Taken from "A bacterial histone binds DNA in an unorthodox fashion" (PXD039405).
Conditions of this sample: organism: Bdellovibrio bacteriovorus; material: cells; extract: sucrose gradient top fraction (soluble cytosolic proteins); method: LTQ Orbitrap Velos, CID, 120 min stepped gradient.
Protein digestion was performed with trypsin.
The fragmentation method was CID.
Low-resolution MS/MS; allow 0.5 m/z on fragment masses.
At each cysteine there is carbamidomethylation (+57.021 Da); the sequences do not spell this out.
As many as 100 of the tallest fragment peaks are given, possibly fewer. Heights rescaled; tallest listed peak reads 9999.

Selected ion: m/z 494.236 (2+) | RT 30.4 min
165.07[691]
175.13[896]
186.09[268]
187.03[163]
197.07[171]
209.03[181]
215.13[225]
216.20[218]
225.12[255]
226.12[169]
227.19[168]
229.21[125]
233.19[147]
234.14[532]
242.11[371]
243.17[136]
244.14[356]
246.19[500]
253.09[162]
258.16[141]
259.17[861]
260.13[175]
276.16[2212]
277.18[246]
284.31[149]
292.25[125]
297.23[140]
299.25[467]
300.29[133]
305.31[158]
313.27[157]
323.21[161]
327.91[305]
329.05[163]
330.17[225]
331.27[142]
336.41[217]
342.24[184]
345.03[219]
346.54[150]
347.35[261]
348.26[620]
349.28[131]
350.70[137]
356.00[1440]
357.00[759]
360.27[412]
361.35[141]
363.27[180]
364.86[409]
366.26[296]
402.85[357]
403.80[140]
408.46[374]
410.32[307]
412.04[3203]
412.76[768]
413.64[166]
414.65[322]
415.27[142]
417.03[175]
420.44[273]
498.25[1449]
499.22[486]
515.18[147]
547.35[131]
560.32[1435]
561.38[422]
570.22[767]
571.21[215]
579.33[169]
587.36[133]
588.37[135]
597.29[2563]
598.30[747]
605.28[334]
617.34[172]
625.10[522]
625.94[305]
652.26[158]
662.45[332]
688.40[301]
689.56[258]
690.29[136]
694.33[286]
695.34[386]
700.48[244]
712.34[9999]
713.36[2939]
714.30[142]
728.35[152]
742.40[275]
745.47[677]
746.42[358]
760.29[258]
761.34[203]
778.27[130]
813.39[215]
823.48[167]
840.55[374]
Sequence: FQDVDHAR - high
PTMs: none
Calculated mass: 986.4570 Da
Intensity explained: 53%
Bond coverage: 6 of 7
Taxon: Bdellovibrio bacteriovorus
Measured neutral mass: 986.457 Da
Order not fixed by the main ion series: F1-Q2
Labelled peaks:
  175.13 y(1)
  246.19 y(2)
  259.17 b(2)-17
  276.16 b(2)
  412.04 y(7)-18^2
  498.25 y(4)
  499.22 y(4)+i
  597.29 y(5)
  598.30 y(5)+i
  605.28 b(5)
  694.33 y(6)-18
  695.34 y(6)-17
  712.34 y(6)
  713.36 y(6)+i
  742.40 b(6)
  813.39 b(7)